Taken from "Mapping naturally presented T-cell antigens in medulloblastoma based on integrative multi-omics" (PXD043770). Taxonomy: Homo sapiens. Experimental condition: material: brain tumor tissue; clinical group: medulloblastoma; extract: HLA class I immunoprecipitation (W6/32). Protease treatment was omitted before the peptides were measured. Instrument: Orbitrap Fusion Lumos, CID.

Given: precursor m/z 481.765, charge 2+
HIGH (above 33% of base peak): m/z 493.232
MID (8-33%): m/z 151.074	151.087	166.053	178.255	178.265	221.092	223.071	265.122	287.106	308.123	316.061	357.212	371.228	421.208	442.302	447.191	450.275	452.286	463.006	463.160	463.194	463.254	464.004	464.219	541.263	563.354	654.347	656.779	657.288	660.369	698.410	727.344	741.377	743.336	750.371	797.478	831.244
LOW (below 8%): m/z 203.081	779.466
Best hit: VITGVDIVM[+15.9949] 0.99
Chemical formula: C42H75N9O14S; Explained intensity: 35%; From protein: Translationally-controlled tumor protein (TPT1, P13693); Residues: 66-74; Taxon: Homo sapiens; Residues the ladder does not order: V1-I2, T3-G4, D6-I7
Fragment ions:
  166.05 y1
  265.12 y2
  371.23 b4
  452.29 b5-H2O
  493.23 y4
  698.41 b7
  750.37 y7
  779.47 b8-H2O
  797.48 b8